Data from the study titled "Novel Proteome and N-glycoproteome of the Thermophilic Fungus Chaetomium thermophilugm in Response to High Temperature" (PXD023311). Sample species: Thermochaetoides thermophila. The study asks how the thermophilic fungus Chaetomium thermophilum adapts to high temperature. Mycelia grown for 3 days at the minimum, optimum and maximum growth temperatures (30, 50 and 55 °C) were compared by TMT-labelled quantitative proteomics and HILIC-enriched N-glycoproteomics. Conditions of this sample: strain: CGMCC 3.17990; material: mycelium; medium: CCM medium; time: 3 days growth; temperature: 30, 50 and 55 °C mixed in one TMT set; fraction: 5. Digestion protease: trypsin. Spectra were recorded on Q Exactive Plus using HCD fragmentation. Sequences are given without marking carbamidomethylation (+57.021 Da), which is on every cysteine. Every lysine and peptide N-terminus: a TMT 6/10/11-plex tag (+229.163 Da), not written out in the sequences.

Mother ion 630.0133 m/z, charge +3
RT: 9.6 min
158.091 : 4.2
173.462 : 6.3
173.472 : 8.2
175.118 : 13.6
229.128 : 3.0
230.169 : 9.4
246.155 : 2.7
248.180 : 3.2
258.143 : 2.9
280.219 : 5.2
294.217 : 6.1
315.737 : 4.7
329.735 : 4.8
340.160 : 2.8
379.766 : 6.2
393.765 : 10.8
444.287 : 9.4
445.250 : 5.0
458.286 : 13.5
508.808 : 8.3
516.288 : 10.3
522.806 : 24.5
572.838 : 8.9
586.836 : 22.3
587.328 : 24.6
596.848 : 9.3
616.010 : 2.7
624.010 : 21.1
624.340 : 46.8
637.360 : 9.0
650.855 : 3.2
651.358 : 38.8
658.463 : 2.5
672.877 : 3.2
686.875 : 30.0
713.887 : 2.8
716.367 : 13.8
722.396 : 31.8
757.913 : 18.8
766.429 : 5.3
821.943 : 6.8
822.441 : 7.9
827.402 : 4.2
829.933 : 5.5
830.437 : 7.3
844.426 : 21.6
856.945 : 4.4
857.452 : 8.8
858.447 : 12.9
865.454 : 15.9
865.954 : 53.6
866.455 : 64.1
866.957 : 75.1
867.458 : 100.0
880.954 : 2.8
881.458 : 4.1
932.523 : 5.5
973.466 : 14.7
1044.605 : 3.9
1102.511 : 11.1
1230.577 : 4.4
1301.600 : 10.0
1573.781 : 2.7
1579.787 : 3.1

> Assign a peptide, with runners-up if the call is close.
KAQEEQEAAAQAR (confidence 99%)

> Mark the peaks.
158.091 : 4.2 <y1-NH3>
173.462 : 6.3 <unknown>
173.472 : 8.2 <unknown>
175.118 : 13.6 <y1>
229.128 : 3.0 <y2-NH3>
230.169 : 9.4 <intact tag>
246.155 : 2.7 <y2>
248.180 : 3.2 <unknown>
258.143 : 2.9 <unknown>
280.219 : 5.2 <unknown>
294.217 : 6.1 <b1++>
315.737 : 4.7 <unknown>
329.735 : 4.8 <b2++>
340.160 : 2.8 <unknown>
379.766 : 6.2 <unknown>
393.765 : 10.8 <b3++>
444.287 : 9.4 <unknown>
445.250 : 5.0 <y4>
458.286 : 13.5 <b4++>
508.808 : 8.3 <unknown>
516.288 : 10.3 <y5>
522.806 : 24.5 <b5++>
572.838 : 8.9 <unknown>
586.836 : 22.3 <b6++>
587.328 : 24.6 <y6>
596.848 : 9.3 <unknown>
616.010 : 2.7 <unknown>
624.010 : 21.1 <parent-H2O+++>
624.340 : 46.8 <parent-NH3+++>
637.360 : 9.0 <unknown>
650.855 : 3.2 <unknown>
651.358 : 38.8 <b7++>
658.463 : 2.5 <b2>
672.877 : 3.2 <unknown>
686.875 : 30.0 <b8++>
713.887 : 2.8 <b9-NH3++>
716.367 : 13.8 <y7>
722.396 : 31.8 <b9++>
757.913 : 18.8 <b10++>
766.429 : 5.3 <unknown>
821.943 : 6.8 <b11++>
822.441 : 7.9 <b11++ isotope>
827.402 : 4.2 <y8-NH3>
829.933 : 5.5 <unknown>
830.437 : 7.3 <unknown>
844.426 : 21.6 <y8>
856.945 : 4.4 <unknown>
857.452 : 8.8 <b12++>
858.447 : 12.9 <unknown>
865.454 : 15.9 <unknown>
865.954 : 53.6 <unknown>
866.455 : 64.1 <unknown>
866.957 : 75.1 <unknown>
867.458 : 100.0 <unknown>
880.954 : 2.8 <unknown>
881.458 : 4.1 <unknown>
932.523 : 5.5 <unknown>
973.466 : 14.7 <y9>
1044.605 : 3.9 <b5>
1102.511 : 11.1 <y10>
1230.577 : 4.4 <y11>
1301.600 : 10.0 <y12>
1573.781 : 2.7 <unknown>
1579.787 : 3.1 <unknown>

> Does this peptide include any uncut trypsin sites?
Missed sites: 1, after K1.

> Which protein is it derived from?
Uncharacterized protein (CTHT_0052020, G0SDJ6, Chaetomium thermophilum), residues 108 to 120.